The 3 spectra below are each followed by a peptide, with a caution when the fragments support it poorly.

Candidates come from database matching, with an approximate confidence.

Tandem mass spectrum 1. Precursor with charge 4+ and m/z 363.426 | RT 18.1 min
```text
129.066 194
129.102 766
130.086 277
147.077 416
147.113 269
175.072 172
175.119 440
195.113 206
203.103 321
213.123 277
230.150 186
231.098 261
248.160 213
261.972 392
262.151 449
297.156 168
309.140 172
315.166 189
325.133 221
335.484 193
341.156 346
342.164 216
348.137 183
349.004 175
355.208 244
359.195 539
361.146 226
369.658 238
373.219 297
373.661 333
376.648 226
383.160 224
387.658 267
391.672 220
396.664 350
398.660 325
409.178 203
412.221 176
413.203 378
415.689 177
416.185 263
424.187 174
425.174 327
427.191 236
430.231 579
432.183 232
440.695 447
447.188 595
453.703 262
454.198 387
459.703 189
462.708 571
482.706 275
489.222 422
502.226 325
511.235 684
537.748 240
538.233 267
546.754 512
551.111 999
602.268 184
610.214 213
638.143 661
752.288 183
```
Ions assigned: y(1) +K (147.113), y(2) +T (248.160), y(7)(2+) (391.672), y(8)(2+) +A (427.191), y(9)(2+) +A (462.708), y(10)(2+) +P (511.235), y(11)(2+) +A (546.754), b(2) +KT (230.150), b(3) +E (359.195), b(4) +A (430.231), b(12)(2+) (602.268), y(1)-H2O (129.102), y(1)-NH3 (130.086), y(7)-NH3(2+) (383.160), y(9)-H2O(2+) (453.703), y(9)-NH3(2+) (454.198), y(10)-H2O(2+) (502.226), y(11)-H2O(2+) (537.748), b(2)-NH3 (213.123), b(3)-NH3 (342.164), b(4)-H2O (412.221), b(4)-NH3 (413.203)
Putative IDs:
1) KTEAPAAPAAQETK + a calcium ion in place of two protons (+37.947 Da) (site open), probable

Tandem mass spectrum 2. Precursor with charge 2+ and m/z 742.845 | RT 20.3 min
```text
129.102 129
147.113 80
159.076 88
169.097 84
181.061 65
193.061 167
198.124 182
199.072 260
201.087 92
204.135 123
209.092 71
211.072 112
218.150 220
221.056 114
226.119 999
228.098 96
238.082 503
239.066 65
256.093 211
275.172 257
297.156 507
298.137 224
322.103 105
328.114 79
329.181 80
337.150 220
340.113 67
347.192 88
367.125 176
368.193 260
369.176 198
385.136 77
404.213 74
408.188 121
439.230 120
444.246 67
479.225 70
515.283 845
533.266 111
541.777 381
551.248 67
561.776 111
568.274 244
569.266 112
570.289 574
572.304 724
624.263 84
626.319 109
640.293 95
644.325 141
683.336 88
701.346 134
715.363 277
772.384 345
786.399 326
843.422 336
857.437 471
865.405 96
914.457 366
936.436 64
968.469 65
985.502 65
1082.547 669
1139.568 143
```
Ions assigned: y(1) +K (147.113), y(2) +A (218.150), y(3) +E (347.192), y(5) +PA (515.283), y(6) +E (644.325), y(7) +A (715.363), y(8) +A (786.399), y(9) +A (857.437), y(10) +Q (985.502), y(11) +P (1082.547), y(11)(2+) (541.777), y(1)-H2O (129.102), y(3)-H2O (329.181), y(6)-H2O (626.319), y(10)-NH3 (968.469), y(11)-NH3(2+) (533.266), b(2)-H2O (199.072), b(3)-H2O (385.136), internal PQA (297.156), internal PQAA (368.193), internal AAEP (369.176), internal PQAAA (439.230), internal PQAAAE (568.274)
Putative IDs:
1) ESE(+57.02)PQAAAEPAEAK, unlikely
2) (+57.02)-ESEPQAAAEPAEAK, unlikely
3) E(+57.02)SEPQAAAEPAEAK, unlikely
Positional isomers that this scan does not fully resolve.

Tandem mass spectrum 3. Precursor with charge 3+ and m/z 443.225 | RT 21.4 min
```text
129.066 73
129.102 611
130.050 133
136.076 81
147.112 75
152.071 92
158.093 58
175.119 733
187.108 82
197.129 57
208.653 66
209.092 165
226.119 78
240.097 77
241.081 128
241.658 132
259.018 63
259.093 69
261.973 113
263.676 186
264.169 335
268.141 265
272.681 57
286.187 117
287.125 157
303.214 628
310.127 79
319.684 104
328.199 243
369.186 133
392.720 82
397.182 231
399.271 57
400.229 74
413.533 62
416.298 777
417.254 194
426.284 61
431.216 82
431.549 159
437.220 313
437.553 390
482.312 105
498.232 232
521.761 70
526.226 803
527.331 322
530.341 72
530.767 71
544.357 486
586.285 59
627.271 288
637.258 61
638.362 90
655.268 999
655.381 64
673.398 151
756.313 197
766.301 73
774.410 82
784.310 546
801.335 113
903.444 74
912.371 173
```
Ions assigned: y(1) +R (175.119), y(2) +K (303.214), y(3) +L (416.298), y(3)(2+) (208.653), y(4) +Q (544.357), y(4)(2+) (272.681), y(5) +E (673.398), y(6)(2+) +E(-18.01) (392.720), y(8)(2+) +EE (521.761), b(5) (655.268), b(6) +E (784.310), b(7) +Q (912.371), y(1)-NH3 (158.093), y(2)-NH3 (286.187), y(3)-NH3 (399.271), y(4)-NH3 (527.331), y(4)-NH3(2+) (264.169), y(5)-H2O(2+) (328.199), b(2)-H2O (268.141), b(3)-H2O (397.182), b(4)-H2O (526.226), b(5)-H2O (637.258), b(6)-H2O (766.301), a(5) (627.271), a(6) (756.313), precursor-H2O(3+) (437.220), precursor-NH3(3+) (437.553), internal EE(-18.01) (241.081), internal EE (259.093)
Putative IDs:
1) EREEE(-18.01)EQLKR, likely
2) EREE(-18.01)EEQLKR, unlikely
3) ERE(-18.01)EEEQLKR, unlikely
4) E(-18.01)REEEEQLKR, unlikely
Positional isomers that this scan does not fully resolve.

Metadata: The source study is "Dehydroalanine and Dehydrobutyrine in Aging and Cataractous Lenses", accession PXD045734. Sample organism: Homo sapiens. The peptides result from digestion with trypsin. Instrument = Q Exactive; fragmentation = HCD.